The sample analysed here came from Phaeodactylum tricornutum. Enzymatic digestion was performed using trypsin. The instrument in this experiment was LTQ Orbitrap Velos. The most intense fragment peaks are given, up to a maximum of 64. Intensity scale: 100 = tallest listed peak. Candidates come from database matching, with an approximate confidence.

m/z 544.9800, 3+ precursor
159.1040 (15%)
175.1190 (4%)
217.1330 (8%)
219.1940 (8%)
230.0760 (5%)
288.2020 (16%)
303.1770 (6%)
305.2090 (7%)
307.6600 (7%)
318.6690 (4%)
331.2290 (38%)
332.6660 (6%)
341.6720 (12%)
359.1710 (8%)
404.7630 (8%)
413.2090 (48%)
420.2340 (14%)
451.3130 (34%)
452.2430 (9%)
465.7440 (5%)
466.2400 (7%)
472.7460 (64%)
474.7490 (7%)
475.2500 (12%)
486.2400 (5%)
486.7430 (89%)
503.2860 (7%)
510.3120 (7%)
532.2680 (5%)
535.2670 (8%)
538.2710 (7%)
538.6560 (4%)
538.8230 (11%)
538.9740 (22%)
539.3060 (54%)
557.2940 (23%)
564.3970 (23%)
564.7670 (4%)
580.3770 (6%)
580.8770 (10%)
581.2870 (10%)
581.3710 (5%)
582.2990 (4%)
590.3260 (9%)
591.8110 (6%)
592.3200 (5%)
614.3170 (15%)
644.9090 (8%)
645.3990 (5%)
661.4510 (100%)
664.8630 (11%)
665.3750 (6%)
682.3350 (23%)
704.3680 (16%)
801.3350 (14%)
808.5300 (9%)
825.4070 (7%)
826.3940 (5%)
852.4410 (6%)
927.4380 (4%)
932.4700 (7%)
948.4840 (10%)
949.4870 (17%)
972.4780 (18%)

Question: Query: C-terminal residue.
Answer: Lysine, K.

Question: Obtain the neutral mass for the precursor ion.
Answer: Neutral mass: 1631.918 Da; formula: (m/z − 1.00728) × 3.

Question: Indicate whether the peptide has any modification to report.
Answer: Yes. Present: an iTRAQ 8-plex tag on the N-terminus and an iTRAQ 8-plex tag on K9.

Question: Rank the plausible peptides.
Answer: [+304.2054]-DHGPNFPLK[+304.2054]
Reliability: 99%

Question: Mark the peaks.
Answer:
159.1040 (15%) [n/a]
175.1190 (4%) [n/a]
217.1330 (8%) [n/a]
219.1940 (8%) [n/a]
230.0760 (5%) [n/a]
288.2020 (16%) [n/a]
303.1770 (6%) [n/a]
305.2090 (7%) [whole tag]
307.6600 (7%) [b(3)^2]
318.6690 (4%) [n/a]
331.2290 (38%) [y(3)^2]
332.6660 (6%) [n/a]
341.6720 (12%) [n/a]
359.1710 (8%) [int(PNF)]
404.7630 (8%) [y(4)^2]
413.2090 (48%) [b(5)^2]
420.2340 (14%) [b(1)]
451.3130 (34%) [y(1)]
452.2430 (9%) [n/a]
465.7440 (5%) [n/a]
466.2400 (7%) [n/a]
472.7460 (64%) [n/a]
474.7490 (7%) [n/a]
475.2500 (12%) [n/a]
486.2400 (5%) [n/a]
486.7430 (89%) [b(6)^2]
503.2860 (7%) [n/a]
510.3120 (7%) [y(6)^2]
532.2680 (5%) [n/a]
535.2670 (8%) [b(7)^2]
538.2710 (7%) [n/a]
538.6560 (4%) [n/a]
538.8230 (11%) [y(7)^2]
538.9740 (22%) [prec-H2O^3]
539.3060 (54%) [prec-NH3^3]
557.2940 (23%) [b(2)]
564.3970 (23%) [y(2)]
564.7670 (4%) [n/a]
580.3770 (6%) [n/a]
580.8770 (10%) [n/a]
581.2870 (10%) [n/a]
581.3710 (5%) [n/a]
582.2990 (4%) [n/a]
590.3260 (9%) [n/a]
591.8110 (6%) [b(8)^2]
592.3200 (5%) [n/a]
614.3170 (15%) [b(3)]
644.9090 (8%) [n/a]
645.3990 (5%) [n/a]
661.4510 (100%) [y(3)]
664.8630 (11%) [n/a]
665.3750 (6%) [n/a]
682.3350 (23%) [n/a]
704.3680 (16%) [n/a]
801.3350 (14%) [n/a]
808.5300 (9%) [y(4)]
825.4070 (7%) [b(5)]
826.3940 (5%) [n/a]
852.4410 (6%) [n/a]
927.4380 (4%) [n/a]
932.4700 (7%) [n/a]
948.4840 (10%) [n/a]
949.4870 (17%) [n/a]
972.4780 (18%) [b(6)]

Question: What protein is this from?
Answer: Oxidoreductase (PHATRDRAFT_17487, B7FPF9), residues 239 to 247.

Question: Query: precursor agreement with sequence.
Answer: The error is -3.9 ppm relative to the theoretical m/z of 544.9821.